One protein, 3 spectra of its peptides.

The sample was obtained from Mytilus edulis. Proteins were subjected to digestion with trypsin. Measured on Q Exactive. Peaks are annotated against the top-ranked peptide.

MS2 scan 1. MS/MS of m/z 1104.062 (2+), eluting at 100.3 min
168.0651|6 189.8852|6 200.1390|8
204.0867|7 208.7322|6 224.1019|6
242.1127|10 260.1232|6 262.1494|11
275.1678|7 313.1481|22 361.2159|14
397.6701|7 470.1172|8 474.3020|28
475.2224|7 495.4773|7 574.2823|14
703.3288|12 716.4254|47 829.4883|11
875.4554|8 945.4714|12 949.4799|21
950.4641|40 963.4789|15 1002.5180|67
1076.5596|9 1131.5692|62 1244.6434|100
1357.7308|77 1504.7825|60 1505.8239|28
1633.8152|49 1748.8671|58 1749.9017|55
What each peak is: 262.1494 [y2 +SR] | 361.2159 [y3 +V] | 474.3020 [y4 +L] | 716.4254 [y6 +IE] | 1002.5180 [y9 +GND] | 1131.5692 [y10 +E] | 1244.6434 [y11 +L] | 1357.7308 [y12 +L] | 1504.7825 [y13 +F] | 1633.8152 [y14 +E] | 1748.8671 [y15 +D] | 260.1232 [b3 +AST] | 574.2823 [b6 +AKD] | 703.3288 [b7 +E] | 963.4789 [b9 +FL] | 1076.5596 [b10 +L] | 242.1127 [b3-H2O] | 313.1481 [b4-H2O] | 945.4714 [b9-H2O] | 200.1390 [AK internal]
Likeliest peptide: ASTAKDEFLLEGNDIELVSR
Assignment confidence: 0.99
Not ruled out: none found

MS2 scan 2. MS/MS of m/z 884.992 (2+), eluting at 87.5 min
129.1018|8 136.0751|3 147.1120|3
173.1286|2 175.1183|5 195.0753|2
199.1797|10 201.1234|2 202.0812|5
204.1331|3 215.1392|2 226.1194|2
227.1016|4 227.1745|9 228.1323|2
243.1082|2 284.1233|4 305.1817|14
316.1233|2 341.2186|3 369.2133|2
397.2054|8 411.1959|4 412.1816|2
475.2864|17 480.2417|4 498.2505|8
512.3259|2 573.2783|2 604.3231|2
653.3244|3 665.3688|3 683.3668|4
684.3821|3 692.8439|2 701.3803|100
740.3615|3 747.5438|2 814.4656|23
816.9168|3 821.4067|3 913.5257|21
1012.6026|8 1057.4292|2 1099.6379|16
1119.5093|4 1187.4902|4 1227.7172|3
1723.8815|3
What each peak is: 147.1120 [y1 +K] | 204.1331 [y2 +G] | 305.1817 [y3 +T] | 475.2864 [y5 +GL] | 604.3231 [y6 +E] | 701.3803 [y7 +P] | 814.4656 [y8 +I] | 913.5257 [y9 +V] | 1012.6026 [y10 +V] | 1099.6379 [y11 +S] | 227.1745 [b2 +IL] | 341.2186 [b3 +N] | 129.1018 [y1-H2O] | 683.3668 [y7-H2O] | 653.3244 [b6-NH3] | 740.3615 [b7-NH3] | 199.1797 [a2] | 202.0812 [NS internal] | 215.1392 [LT internal] | 227.1016 [PE internal] | 228.1323 [LN internal] | 243.1082 [NQ internal] | 284.1233 [PEG internal] | 316.1233 [NSN internal] | 397.2054 [IPEG internal]
Likeliest peptide: ILNSNQSVVIPEGLTGK
Assignment confidence: 0.99
Not ruled out: none found

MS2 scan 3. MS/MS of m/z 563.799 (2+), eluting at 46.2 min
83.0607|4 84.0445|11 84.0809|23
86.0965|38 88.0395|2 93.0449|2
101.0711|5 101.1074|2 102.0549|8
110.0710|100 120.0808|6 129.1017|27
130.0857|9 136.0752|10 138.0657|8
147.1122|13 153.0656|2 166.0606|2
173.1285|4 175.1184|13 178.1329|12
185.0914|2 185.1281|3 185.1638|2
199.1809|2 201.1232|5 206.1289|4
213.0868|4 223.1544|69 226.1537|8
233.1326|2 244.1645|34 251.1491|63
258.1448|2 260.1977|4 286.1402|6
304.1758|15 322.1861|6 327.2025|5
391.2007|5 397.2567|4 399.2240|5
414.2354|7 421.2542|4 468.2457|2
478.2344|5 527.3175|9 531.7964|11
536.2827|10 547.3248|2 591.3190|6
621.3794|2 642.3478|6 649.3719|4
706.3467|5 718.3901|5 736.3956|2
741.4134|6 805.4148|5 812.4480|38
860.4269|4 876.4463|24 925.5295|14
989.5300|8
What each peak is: 147.1122 [y1 +K] | 244.1645 [y2 +P] | 391.2007 [y3 +M[+15.9949]] | 478.2344 [y4 +S] | 591.3190 [y5 +I] | 706.3467 [y6 +D] | 805.4148 [y7 +V] | 876.4463 [y8 +A] | 989.5300 [y9 +L] | 251.1491 [b2 +HL] | 322.1861 [b3 +A] | 421.2542 [b4 +V] | 536.2827 [b5 +D] | 736.3956 [b7 +IS] | 129.1017 [y1-H2O] | 130.0857 [y1-NH3] | 226.1537 [y2-H2O] | 327.2025 [y3-CH4SO] | 414.2354 [y4-CH4SO] | 527.3175 [y5-CH4SO] | 642.3478 [y6-CH4SO] | 741.4134 [y7-CH4SO] | 812.4480 [y8-CH4SO] | 925.5295 [y9-CH4SO] | 304.1758 [b3-H2O] | 718.3901 [b7-H2O] | 223.1544 [a2] | 531.7964 [prec-CH4SO++] | 173.1285 [IS-CO internal] | 185.1281 [LA internal] | 201.1232 [IS internal] | 286.1402 [AVD internal] | 399.2240 [LAVD internal] | 84.0809 [imm. K-NH3] | 86.0965 [imm. L/I] | 88.0395 [imm. D] | 101.1074 [imm. K] | 110.0710 [imm. H]
Likeliest peptide: HLAVDISM[+15.9949]PK
Assignment confidence: 0.99
Not ruled out: none found

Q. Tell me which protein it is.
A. Large ribosomal subunit protein uL6 (MEDL_39267, A0A8S3T6V3).

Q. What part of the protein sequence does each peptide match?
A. ILNSNQSVVIPEGLTGK (43-59), HLAVDISMPK (80-89), ASTAKDEFLLEGNDIELVSR (174-193).

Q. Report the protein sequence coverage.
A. 20%, that is 47 of 230 residues.